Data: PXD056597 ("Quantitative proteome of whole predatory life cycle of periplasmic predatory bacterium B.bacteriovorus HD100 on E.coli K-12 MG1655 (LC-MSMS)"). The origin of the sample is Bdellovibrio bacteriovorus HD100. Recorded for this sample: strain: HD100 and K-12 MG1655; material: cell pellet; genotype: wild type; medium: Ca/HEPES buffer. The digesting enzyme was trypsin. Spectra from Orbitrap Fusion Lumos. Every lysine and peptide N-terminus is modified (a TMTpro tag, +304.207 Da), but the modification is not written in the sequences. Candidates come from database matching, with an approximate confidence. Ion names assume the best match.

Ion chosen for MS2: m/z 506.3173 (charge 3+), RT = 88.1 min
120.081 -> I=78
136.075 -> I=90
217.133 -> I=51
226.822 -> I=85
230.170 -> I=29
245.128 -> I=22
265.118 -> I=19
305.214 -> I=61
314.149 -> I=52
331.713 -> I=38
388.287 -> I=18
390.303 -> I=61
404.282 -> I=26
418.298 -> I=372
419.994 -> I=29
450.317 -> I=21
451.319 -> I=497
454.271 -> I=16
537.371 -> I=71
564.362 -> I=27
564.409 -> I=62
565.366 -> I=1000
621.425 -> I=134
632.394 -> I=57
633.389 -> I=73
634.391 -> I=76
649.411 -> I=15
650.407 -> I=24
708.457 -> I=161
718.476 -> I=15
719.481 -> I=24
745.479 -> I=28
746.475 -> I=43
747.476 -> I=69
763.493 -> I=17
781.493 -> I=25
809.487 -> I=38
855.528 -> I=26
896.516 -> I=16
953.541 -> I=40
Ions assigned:
mz,ion
451.32,y1
564.41,y2
621.43,y3
708.46,y4
855.53,y5
418.30,b1
565.37,b2
809.49,b4
896.52,b5
953.54,b6
390.30,a1
537.37,a2
781.49,a4
217.13,FP-CO internal
245.13,FP internal
120.08,imm(F)
305.21,cleaved tag
Peptide: LFPFSGLK (prob. 99%)
PTMs: only the fixed ones | Theoretical neutral mass: 1515.9310 Da | Bond coverage: 7 of 7 | From protein: NADP-dependent malic enzyme (B9G79_09885, A0A1Z3N8R4) | Precursor neutral mass: 1515.930 Da